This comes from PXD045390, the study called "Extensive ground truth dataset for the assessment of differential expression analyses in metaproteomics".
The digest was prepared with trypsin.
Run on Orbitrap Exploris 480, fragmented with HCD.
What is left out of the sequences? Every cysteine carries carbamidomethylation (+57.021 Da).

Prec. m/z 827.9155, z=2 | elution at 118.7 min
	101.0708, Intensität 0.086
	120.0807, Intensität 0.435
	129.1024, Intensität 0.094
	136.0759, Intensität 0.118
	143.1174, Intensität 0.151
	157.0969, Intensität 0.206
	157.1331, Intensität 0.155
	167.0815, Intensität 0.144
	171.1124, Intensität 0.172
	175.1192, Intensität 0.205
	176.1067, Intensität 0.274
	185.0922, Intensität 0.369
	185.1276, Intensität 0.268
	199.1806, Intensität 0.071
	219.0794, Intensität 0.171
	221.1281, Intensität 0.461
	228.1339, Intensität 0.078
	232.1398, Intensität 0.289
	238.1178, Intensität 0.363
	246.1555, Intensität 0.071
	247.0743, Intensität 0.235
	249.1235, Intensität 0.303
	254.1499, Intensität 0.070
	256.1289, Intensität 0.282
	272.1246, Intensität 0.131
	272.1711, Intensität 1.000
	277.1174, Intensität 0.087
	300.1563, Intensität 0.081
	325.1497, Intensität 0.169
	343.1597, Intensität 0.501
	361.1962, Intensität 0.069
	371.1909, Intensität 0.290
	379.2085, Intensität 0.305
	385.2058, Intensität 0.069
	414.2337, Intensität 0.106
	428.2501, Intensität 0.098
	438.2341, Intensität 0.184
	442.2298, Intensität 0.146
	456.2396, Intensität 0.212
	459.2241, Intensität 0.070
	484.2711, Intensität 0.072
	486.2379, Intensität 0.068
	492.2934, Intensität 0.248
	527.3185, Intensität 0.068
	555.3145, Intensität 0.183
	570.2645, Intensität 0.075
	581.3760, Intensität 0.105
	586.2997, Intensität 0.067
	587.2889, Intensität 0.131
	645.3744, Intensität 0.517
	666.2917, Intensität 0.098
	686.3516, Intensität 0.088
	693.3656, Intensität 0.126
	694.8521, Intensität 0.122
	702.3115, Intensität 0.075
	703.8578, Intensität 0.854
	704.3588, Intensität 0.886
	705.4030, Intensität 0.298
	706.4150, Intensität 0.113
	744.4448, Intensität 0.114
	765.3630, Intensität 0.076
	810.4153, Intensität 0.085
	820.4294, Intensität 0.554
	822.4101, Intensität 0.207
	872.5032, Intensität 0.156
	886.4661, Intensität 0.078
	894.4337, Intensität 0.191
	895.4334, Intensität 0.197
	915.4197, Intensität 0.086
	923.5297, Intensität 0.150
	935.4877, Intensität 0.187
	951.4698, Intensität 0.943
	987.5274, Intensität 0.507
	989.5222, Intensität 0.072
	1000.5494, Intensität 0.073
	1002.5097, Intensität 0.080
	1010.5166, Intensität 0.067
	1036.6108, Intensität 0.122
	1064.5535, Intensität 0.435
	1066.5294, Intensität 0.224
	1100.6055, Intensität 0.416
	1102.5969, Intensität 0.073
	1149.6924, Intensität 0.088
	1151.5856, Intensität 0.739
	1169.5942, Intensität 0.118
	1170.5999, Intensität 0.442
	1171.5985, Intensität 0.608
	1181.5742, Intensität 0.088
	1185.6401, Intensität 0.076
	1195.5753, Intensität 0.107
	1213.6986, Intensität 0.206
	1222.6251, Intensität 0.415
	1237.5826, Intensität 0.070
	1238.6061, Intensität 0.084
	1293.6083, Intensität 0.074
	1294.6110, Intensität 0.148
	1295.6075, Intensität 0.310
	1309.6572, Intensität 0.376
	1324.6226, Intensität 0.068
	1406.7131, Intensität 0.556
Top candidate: FTPSASLMDNVLFGR
Posterior probability: 99%
Formula: C74H115N19O22S | Backbone bonds with an ion: 12 of 14 | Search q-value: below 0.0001 | Neutral mass: 1653.816 Da | Order not fixed by the main ion series: F1-T2, N10-V11
Assigned peaks: 175.1192 y1 | 232.1398 y2 | 379.2085 y3 | 492.2934 y4 | 705.4030 y6 | 820.4294 y7 | 951.4698 y8 | 1064.5535 y9 | 1151.5856 y10 | 1222.6251 y11 | 1309.6572 y12 | 1406.7131 y13 | 703.8578 y13++ | 249.1235 b2 | 704.3588 b7 | 361.1962 y3-H2O | 694.8521 y13-H2O++ | 486.2379 b5-H2O | 686.3516 b7-H2O | 221.1281 a2 | 238.1178 int PSA-H2O | 256.1289 int PSA | 587.2889 int PSASLM | 120.0807 immonium F
Likely co-fragmented peptide: AVGDVLIDQVPLM(+15.99)LR, 2+, precursor 827.96. Ions: 171.1124 b2 | 228.1339 b3 | 343.1597 b4 | 442.2298 b5 | 555.3145 b6 | 645.3744 y5 | 744.4448 y6 | 872.5032 y7 | 987.5274 y8 | 1100.6055 y9 | 1213.6986 y10